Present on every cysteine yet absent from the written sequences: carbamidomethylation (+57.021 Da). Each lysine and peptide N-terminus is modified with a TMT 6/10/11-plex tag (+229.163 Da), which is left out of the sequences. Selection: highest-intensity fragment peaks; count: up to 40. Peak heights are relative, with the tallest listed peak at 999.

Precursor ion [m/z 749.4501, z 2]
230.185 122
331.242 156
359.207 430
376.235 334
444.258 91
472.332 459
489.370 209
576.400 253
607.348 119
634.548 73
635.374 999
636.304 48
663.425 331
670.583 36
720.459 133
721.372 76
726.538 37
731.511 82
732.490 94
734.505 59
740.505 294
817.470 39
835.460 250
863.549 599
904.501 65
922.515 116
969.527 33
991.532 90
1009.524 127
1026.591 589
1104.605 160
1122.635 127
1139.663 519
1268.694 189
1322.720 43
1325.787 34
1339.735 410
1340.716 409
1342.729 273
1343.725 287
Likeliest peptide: ELYLSSSLK
Assignment confidence: confident
Could also be: n/a
Elemental formula: C63[13C]8H118N12[15N]2O20
Error: +0.0 ppm
Share of listed intensity explained: 62%
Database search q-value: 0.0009
Protein: Ubiquitin carboxyl-terminal hydrolase 8 (USP8, P40818)
Protein positions: 10-18
Protein's organism: Homo sapiens
Observed mass: 1496.886 Da
Peak annotations:
230.185 122 n/a
331.242 156 n/a
359.207 430 b(1)+
376.235 334 n/a
444.258 91 n/a
472.332 459 y(2)-NH3+
489.370 209 y(2)+
576.400 253 y(3)+
607.348 119 a(3)+
634.548 73 n/a
635.374 999 b(3)+
636.304 48 n/a
663.425 331 y(4)+
670.583 36 n/a
720.459 133 n/a
721.372 76 n/a
726.538 37 n/a
731.511 82 n/a
732.490 94 n/a
734.505 59 n/a
740.505 294 n/a
817.470 39 b(5)-H2O+
835.460 250 b(5)+
863.549 599 y(6)+
904.501 65 b(6)-H2O+
922.515 116 b(6)+
969.527 33 n/a
991.532 90 b(7)-H2O+
1009.524 127 b(7)+
1026.591 589 y(7)+
1104.605 160 b(8)-H2O+
1122.635 127 b(8)+
1139.663 519 y(8)+
1268.694 189 n/a
1322.720 43 n/a
1325.787 34 n/a
1339.735 410 n/a
1340.716 409 n/a
1342.729 273 n/a
1343.725 287 n/a

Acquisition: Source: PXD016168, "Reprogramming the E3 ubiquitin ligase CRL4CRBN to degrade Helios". Biological source: Homo sapiens. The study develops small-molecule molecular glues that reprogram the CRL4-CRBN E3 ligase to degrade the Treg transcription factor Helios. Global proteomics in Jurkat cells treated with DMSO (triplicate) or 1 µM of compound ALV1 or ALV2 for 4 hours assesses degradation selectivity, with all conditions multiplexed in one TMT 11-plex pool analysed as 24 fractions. The sample: run type: fraction series; strain: Jurkat; material: cells; health: T-cell acute lymphoblastic leukemia cell line; time: 4 hours; tmt channels: vehicle (DMSO) x3, ALV1 1 µM, ALV2 1 µM; fraction: 2. The proteins underwent trypsin digestion. Acquisition: CID on Orbitrap Fusion Lumos.